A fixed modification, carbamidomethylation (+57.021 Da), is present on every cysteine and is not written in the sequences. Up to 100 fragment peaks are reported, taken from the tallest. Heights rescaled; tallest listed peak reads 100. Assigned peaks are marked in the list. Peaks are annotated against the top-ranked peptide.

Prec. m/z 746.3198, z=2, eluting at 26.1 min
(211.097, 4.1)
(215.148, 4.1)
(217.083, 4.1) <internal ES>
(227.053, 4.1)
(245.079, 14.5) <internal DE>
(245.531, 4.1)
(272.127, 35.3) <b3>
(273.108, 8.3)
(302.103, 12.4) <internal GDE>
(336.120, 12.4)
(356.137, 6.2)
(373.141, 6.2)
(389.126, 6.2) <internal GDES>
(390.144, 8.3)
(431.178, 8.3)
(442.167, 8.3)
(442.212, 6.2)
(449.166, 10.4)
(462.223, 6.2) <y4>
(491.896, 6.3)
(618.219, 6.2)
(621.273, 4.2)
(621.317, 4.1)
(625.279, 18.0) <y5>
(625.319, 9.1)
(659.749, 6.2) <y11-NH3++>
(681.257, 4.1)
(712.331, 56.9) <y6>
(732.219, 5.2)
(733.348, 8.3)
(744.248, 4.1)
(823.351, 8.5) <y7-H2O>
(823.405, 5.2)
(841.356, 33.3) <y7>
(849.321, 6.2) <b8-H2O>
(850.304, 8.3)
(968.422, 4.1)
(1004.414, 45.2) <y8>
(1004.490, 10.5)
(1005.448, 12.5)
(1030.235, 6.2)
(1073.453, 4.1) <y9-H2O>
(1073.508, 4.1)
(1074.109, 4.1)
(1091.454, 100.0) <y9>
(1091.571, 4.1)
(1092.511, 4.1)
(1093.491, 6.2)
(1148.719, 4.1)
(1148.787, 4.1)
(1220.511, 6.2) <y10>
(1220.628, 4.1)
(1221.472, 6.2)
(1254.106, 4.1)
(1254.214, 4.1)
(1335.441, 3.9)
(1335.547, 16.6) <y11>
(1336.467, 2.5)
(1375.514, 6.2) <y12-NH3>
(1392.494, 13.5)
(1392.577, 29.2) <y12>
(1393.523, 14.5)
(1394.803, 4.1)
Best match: VGDESYESYSAER (0.99)
Mods: none | Chemical formula: C62H90N16O27 | Monoisotopic mass: 1490.6161 Da | Error: +6.0 ppm | Bond coverage: 9 of 12 | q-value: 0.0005 | Protein: alanine transaminase (COLO4_30863, A0A1R3H6W6) | Residues: 352-364

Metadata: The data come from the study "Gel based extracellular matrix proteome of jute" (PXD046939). The sample analysed here came from Corchorus olitorius. Experimental condition: strain: O-4; material: seedling. Protease for the digest: trypsin. What were the spectra measured on? TripleTOF 6600.